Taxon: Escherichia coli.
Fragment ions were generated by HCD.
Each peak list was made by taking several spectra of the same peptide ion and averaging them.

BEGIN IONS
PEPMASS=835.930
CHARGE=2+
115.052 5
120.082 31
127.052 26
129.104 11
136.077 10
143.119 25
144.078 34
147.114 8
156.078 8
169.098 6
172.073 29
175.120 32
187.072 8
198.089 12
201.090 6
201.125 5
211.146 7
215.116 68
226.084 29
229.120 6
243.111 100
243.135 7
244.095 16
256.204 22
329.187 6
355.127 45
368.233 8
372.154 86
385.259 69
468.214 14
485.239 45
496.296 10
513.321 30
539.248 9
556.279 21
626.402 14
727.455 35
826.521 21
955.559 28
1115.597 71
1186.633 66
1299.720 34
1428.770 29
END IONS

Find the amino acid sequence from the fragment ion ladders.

Precursor at m/z 835.930 and 2+, hence neutral mass 1669.845 Da.

Beginning at water plus a proton (19.018), read the y ions from the C-terminus:
y1 175.120: +156.102 = R
y3 385.259: +210.139 = a gap that fits L/I + P (order open)
y4 513.321: +128.062 = Q
y5 626.402: +113.081 = L/I
y6 727.455: +101.053 = T
y7 826.521: +99.066 = V
y8 955.559: +129.038 = E
y? 1115.597: +160.038 = a gap that fits C + G (order open)
y? 1186.633: +71.036 = A
y? 1299.720: +113.087 = L/I
y? 1428.770: +129.050 = E
The gap from the last y ion to the whole peptide (MH+) is 242.08, which corresponds to a gap that fits N + Q (order open)

b series, read from the N-terminus, starting from a proton (1.007):
b? 172.073: +171.066 = a gap that fits G + N (order open)
b? 243.111: +71.038 = A
b? 372.154: +129.043 = E
b? 485.239: +113.085 = L/I
b? 556.279: +71.040 = A

Sequence with mass gaps: [171.066]AELA[160.038]EVTLQ[210.139]R. Any L could be I.

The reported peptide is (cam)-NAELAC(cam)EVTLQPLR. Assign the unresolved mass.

(cam)-N weighs 171.064, for the gap of 171.066.
C(cam) weighs 160.031, for the gap of 160.038.
PL weighs 210.137, for the gap of 210.139.
The whole peptide comes to 1669.846 Da, against 1669.845 measured.

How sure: 99%
Peak identities: y1 +R 175.120; y3 +PL 385.259; y4 +Q 513.321; y5 +L 626.402; y6 +T 727.455; y7 +V 826.521; y8 +E 955.559; y9 +C(cam) 1115.597; y10 +A 1186.633; y11 +L 1299.720; y12 +E 1428.770; b1 +(cam)-N 172.073; b2 +A 243.111; b3 +E 372.154; b4 +L 485.239; b5 +A 556.279; y3-NH3 368.233; y4-NH3 496.296; b2-NH3 226.084; b3-NH3 355.127; b4-NH3 468.214; b5-NH3 539.248; a1 144.078; a2 215.116; int AE 201.090; int VT 201.125; int PL 211.146; int EV 229.120; int EL 243.135